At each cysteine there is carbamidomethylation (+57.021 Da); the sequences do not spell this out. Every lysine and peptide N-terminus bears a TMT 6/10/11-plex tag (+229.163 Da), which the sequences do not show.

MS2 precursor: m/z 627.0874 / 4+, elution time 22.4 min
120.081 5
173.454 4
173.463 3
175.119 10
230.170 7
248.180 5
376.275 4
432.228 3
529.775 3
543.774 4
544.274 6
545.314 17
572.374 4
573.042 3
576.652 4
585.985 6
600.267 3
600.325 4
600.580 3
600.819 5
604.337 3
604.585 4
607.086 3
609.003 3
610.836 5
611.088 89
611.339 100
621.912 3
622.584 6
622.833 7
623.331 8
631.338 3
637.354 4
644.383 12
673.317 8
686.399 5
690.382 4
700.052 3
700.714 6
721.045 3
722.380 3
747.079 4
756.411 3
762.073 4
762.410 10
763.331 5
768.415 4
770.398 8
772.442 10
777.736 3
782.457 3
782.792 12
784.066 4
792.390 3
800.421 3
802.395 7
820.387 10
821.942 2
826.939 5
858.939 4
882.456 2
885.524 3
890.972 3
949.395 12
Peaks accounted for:
- 611.339: parent-CH4SO++++ isotope
- 611.088: parent-CH4SO++++
- 545.314: b3+
- 644.383: b4+
- 772.442: b5+
- 175.119: y1+
- 802.395: y13-NH3++
- 230.170: cleaved tag
- 622.833: parent-NH3++++
- 622.584: parent-H2O++++
- 585.985: b13+++
- 686.399: y6-CH4SO+
- 120.081: imm. F
- 858.939: y14-NH3++
- 722.380: y12-NH3++
- 432.228: b2+
- 777.736: b18+++
- 885.524: b6+
- 721.045: y18+++
- 800.421: b12++
Best hit: DSIVQLCTARPERPM(ox)AFLR
Est. probability: 0.99
Modifications: oxidation on M15; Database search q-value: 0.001; Organism: Homo sapiens; Neutral mass: 2504.320 Da; Stretches of unproven order: C7-E12, P14-L18

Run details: Taxonomy: Homo sapiens. Digested with trypsin. MS instrument: Orbitrap Fusion | fragmentation: HCD.